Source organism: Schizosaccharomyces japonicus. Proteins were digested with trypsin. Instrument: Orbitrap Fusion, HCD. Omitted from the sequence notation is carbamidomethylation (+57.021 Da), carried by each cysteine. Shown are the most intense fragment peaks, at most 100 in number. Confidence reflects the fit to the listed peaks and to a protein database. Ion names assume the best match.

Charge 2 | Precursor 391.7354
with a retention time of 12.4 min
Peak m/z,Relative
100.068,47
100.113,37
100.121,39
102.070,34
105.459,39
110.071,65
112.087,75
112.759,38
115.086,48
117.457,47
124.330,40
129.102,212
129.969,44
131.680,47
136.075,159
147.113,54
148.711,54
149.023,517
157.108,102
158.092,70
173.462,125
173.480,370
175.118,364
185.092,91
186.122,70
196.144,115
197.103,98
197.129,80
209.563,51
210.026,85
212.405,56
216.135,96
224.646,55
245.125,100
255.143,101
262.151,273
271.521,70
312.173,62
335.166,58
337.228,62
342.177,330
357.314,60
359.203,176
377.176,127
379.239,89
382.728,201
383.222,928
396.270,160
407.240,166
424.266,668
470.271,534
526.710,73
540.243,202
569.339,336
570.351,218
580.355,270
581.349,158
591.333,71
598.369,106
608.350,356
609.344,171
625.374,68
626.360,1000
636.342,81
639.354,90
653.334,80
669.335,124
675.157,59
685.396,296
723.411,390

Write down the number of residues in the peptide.
7 residues in total.

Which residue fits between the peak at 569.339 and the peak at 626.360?
A difference of 57.021 is observed; it matches glycine (G), residue mass 57.021.

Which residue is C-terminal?
Arginine, symbol R.

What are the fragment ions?
626.36 -> y6, 383.22 -> prec-NH3++, 424.27 -> b4, 175.12 -> y1, 608.35 -> b6, 569.34 -> y5, 342.18 -> y3-NH3, 262.15 -> y2, 580.36 -> a6, 382.73 -> prec-H2O++, 359.20 -> y3, 407.24 -> b4-NH3, 396.27 -> a4, 157.11 -> y1-H2O, 245.13 -> y2-NH3, 197.10 -> b2-NH3, 185.09 -> internal-PS, 112.09 -> immonium R-NH3, 158.09 -> y1-NH3

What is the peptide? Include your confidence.
RGPLPSR - 95%